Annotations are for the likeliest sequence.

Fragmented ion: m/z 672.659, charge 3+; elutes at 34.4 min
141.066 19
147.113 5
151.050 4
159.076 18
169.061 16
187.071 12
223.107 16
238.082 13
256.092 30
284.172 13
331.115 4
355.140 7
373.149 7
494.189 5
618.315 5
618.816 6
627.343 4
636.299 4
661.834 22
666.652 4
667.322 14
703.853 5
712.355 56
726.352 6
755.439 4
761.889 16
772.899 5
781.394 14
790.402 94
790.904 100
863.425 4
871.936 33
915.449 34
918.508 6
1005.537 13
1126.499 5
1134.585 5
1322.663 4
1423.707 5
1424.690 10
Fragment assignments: {"y1 +K": 147.113, "y2 +H": 284.172, "y5 +ETL": 627.343, "y6 +K": 755.439, "y7 +Y": 918.508, "y8 +S": 1005.537, "y9 +E": 1134.585, "y10^2+ +T": 618.315, "y11 +S": 1322.663, "y11^2+": 661.834, "y12 +T": 1423.707, "y12^2+": 712.355, "y13^2+ +V": 761.889, "y14^2+ +G": 790.402, "y15^2+ +Y": 871.936, "y16^2+ +S": 915.449, "b2 +[+42.0106]-GS": 187.071, "b5 +SYG": 494.189, "y14-H2O^2+": 781.394, "y15-NH3^2+": 863.425, "b2-H2O": 169.061, "b3-H2O": 256.092, "a2": 159.076, "prec-H2O^3+": 666.652, "y10^2+ iso1": 618.816, "y14^2+ iso1": 790.904}
Matches: {"[+42.0106]-GSSYGVTSTESYKETLHK": "99%"}
Mods: acetylation on the N-terminus | Formula: C87H134N22O33 | Order not shown by the fragments: G1-S2, E14-L16

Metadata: The sample was sourced from Homo sapiens. Recorded for this sample: strain: A549; material: cells; treatment: TNF-alpha; extract: FLAG-TNF receptor complex pull-down, in-gel digestion; method: SILAC labelling; fraction: 2. Enzyme used for proteolysis: trypsin. Method used for fragmentation: HCD.